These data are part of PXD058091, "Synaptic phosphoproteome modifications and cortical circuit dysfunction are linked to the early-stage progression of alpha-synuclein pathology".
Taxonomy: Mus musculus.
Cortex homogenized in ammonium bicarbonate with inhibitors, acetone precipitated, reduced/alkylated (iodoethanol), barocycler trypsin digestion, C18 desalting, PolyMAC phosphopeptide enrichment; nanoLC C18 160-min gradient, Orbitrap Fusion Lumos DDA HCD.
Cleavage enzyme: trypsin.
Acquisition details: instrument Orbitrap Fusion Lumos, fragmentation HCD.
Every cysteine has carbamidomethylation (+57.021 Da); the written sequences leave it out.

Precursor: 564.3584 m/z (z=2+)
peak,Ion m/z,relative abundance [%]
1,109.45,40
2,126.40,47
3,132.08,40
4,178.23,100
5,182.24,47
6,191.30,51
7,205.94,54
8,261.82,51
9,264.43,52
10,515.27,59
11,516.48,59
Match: NLRMKPKLK
Certainty: low
Neutral mass: 1126.702 Da
Fragment matches: b4 = 515.27